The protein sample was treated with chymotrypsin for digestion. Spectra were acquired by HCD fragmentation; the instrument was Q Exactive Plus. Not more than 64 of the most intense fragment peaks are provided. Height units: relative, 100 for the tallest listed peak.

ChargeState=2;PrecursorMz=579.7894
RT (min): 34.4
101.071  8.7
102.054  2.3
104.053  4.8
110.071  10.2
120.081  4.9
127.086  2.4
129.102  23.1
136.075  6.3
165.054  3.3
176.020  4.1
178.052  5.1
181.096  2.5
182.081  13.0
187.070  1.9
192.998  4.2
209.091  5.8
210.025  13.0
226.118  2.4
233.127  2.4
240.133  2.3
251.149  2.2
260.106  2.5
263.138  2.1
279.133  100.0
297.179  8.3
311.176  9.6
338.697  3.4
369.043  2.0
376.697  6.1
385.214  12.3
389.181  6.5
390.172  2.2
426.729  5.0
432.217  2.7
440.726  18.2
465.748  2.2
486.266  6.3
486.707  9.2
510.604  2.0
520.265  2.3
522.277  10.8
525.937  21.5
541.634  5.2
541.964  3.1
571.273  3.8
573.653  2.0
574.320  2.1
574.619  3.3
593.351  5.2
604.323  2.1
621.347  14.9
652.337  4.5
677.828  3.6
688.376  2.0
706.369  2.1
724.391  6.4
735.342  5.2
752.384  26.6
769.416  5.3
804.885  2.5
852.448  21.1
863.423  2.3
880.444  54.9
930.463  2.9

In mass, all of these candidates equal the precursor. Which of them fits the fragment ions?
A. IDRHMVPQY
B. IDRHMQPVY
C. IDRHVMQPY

C
Matched b and y ions per candidate: 6 for A, 4 for B and 11 for C.

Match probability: 99%
Identified fragments: imm. Q = 101.071; imm. M = 104.053; imm. H = 110.071; imm. Y = 136.075; y1 = 182.081; internal QP = 226.118; internal MQ = 260.106; y2 = 279.133; b5^2+ = 311.176; b6^2+ = 376.697; b3 = 385.214; y3-18 = 389.181; b7-17^2+ = 432.217; b7^2+ = 440.726; b4 = 522.277; precursor-17^2+ = 571.273; a5 = 593.351; b5-17 = 604.323; b5 = 621.347; a6 = 724.391; b6 = 752.384; a7 = 852.448; b7-17 = 863.423; b7 = 880.444; y7 = 930.463